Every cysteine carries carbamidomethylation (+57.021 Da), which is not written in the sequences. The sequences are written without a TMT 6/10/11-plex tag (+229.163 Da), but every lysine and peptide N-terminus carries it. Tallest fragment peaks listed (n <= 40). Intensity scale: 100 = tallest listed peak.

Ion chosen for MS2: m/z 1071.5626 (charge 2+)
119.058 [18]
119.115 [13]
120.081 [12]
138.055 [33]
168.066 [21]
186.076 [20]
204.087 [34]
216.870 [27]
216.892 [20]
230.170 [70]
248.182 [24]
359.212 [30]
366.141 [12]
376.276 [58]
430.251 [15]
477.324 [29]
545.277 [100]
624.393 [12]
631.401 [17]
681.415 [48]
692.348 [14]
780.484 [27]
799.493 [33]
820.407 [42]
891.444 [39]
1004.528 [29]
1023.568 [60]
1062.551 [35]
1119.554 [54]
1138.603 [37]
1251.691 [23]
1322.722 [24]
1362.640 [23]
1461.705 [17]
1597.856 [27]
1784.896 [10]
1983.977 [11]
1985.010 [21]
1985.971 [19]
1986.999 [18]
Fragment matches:
ion	m/z
immonium F	120.081
cleaved tag	230.170
b1	359.212
y1	376.276
b2	430.251
y2	477.324
b3	545.277
y3	624.393
y4	681.415
b4	692.348
y5	780.484
b5	820.407
b6	891.444
b7	1004.528
y7	1023.568
precursor-H2O^2	1062.551
b8	1119.554
y8	1138.603
y9	1251.691
y10	1322.722
b10	1362.640
b11	1461.705
y12	1597.856
Matches:
#1 EADFQAIDNEVGFTK	almost certain, 99%
Calculated monoisotopic mass: 2141.1046 Da
Bonds covered: 13 of 14
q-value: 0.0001
From protein: STE20-like serine/threonine-protein kinase (Slk, O08815)
Measured neutral mass: 2141.111 Da

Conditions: The sample derives from Rattus norvegicus. Recorded for this sample: material: adenohypophysis; multiplexed conditions: negative control and GnRH (gonadorelin) treated. Enzyme used for proteolysis: trypsin. The fragmentation method was HCD, and the measurements were made on Q Exactive HF.